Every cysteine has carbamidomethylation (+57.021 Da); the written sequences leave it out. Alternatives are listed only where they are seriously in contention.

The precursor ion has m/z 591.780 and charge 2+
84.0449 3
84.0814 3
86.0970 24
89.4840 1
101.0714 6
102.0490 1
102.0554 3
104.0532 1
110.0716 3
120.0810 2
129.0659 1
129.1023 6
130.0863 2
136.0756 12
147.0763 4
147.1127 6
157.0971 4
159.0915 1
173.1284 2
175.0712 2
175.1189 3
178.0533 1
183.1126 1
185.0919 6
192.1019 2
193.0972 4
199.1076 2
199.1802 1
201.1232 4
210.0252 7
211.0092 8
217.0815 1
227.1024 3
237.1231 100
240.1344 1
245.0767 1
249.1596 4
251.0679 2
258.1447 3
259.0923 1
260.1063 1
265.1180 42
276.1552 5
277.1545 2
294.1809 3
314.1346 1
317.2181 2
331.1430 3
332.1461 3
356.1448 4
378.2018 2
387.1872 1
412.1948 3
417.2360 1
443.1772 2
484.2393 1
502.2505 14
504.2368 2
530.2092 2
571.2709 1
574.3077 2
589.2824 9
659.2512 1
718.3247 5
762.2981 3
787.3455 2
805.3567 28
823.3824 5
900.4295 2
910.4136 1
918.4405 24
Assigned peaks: 147.11 -> y1+; 276.16 -> y2+; 502.25 -> y4+; 589.28 -> y5+; 718.32 -> y6+; 805.36 -> y7+; 918.44 -> y8+; 265.12 -> b2+; 378.20 -> b3+; 129.10 -> y1-H2O+; 130.09 -> y1-NH3+; 258.14 -> y2-H2O+; 387.19 -> y3-H2O+; 484.24 -> y4-H2O+; 571.27 -> y5-H2O+; 787.35 -> y7-H2O+; 900.43 -> y8-H2O+; 237.12 -> a2+; 157.10 -> internal SP-CO; 173.13 -> internal IS-CO; 183.11 -> internal IS-H2O; 185.09 -> internal SP; 199.11 -> internal PE-CO; 201.12 -> internal IS; 217.08 -> internal SE; 227.10 -> internal PE; 249.16 -> internal YI-CO; 259.09 -> internal EE; 277.15 -> internal YI; 314.13 -> internal ESP; 356.14 -> internal PEE; 443.18 -> internal ESPE; 84.04 -> imm E-H2O; 84.08 -> imm K-NH3; 86.10 -> imm L/I; 102.06 -> imm E; 136.08 -> imm Y
Possible identities:
- TYISESPEEK - 0.99
Matched intensity: 79%; Organism: Porites lobata; Precursor neutral mass: 1181.545 Da; Order not fixed by the main ion series: T1-Y2, P7-E8

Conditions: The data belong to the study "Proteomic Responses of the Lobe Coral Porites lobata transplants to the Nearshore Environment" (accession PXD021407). The biological material was derived from Porites lobata. Coral host S9 fraction in 6 M urea, centrifuged to remove zooxanthellae; reduced, alkylated, trypsin-digested; nanoLC C18 (5-35% acetonitrile, 90 min) on Q Exactive, top-20 DDA, triplicate injections, QC every 5th injection. Experimental condition: material: coral fragment; extract: host S9 post-mitochondrial protein fraction, tryptic digest. The protein sample was treated with trypsin for digestion. Mass spectrometer Q Exactive, fragmentation HCD.